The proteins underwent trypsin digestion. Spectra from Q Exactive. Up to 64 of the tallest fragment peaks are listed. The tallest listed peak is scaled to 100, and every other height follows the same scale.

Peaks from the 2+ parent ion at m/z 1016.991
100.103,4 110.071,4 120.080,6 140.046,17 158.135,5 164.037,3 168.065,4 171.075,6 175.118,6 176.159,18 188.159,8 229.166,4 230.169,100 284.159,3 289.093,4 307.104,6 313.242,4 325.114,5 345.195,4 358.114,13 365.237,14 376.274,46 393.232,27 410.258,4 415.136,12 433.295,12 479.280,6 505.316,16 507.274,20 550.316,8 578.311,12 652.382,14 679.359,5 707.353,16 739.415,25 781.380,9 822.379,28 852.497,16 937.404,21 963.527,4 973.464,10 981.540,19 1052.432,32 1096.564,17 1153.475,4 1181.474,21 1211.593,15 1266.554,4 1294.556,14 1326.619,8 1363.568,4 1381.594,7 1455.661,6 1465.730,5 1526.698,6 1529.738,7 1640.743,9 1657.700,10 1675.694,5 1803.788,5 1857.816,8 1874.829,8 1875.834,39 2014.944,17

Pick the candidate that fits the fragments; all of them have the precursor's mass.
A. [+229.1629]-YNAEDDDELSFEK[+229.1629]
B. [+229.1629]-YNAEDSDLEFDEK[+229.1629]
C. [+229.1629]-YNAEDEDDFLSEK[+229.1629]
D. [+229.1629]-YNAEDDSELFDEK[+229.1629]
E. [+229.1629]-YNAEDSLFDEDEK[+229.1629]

(A)

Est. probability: 0.99
Fragment matches: 376.274 is y1 +K[+229.1629], 505.316 is y2 +E, 652.382 is y3 +F, 739.415 is y4 +S, 852.497 is y5 +L, 981.540 is y6 +E, 1096.564 is y7 +D, 1211.593 is y8 +D, 1326.619 is y9 +D, 1455.661 is y10 +E, 1526.698 is y11 +A, 1640.743 is y12 +N, 393.232 is b1 +[+229.1629]-Y, 507.274 is b2 +N, 578.311 is b3 +A, 707.353 is b4 +E, 822.379 is b5 +D, 937.404 is b6 +D, 1052.432 is b7 +D, 1181.474 is b8 +E, 1294.556 is b9 +L, 1381.594 is b10 +S, 1657.700 is b12 +FE, 963.527 is y6-H2O, 1363.568 is b10-H2O, 365.237 is a1, 479.280 is a2, 550.316 is a3, 679.359 is a4, 1153.475 is a8, 1266.554 is a9, 120.080 is imm F, 230.169 is intact tag